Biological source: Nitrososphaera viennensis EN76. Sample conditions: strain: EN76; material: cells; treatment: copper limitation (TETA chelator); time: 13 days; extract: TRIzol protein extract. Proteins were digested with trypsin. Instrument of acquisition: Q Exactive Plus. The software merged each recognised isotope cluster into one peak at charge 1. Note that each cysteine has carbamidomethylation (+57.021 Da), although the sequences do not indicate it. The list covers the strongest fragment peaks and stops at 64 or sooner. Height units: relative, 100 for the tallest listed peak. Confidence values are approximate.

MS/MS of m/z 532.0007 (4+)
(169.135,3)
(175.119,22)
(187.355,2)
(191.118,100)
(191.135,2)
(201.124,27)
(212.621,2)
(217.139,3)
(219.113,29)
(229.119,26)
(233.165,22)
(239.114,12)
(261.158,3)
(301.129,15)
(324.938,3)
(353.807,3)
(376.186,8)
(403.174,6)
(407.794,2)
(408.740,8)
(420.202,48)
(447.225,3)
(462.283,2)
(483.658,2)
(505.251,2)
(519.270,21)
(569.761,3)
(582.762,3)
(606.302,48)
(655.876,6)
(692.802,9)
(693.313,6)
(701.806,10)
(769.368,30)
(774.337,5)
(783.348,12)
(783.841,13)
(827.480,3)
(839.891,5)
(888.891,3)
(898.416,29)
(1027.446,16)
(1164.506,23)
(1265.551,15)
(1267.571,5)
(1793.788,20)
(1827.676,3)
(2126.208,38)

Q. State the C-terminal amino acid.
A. Arginine (R)

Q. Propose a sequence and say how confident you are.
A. AFLDIYHTHEEYSVNMR (almost certain)

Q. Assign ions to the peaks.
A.
mz,ion
191.118,a2
420.202,y3
606.302,y5
769.368,y6
898.416,y7
219.113,b2
201.124,internal LD-28
229.119,internal LD
1164.506,y9
175.119,y1
233.165,internal FL-28
519.270,y4
1793.788,y14
1027.446,y8
1265.551,y10
301.129,internal YH
239.114,internal HT
783.348,y12^2
701.806,y11^2
692.802,y11-18^2
376.186,y6-18^2
403.174,y3-17
774.337,y12-18^2
839.891,y13^2
261.158,internal FL
888.891,y14-17^2
582.762,y9^2
447.225,b4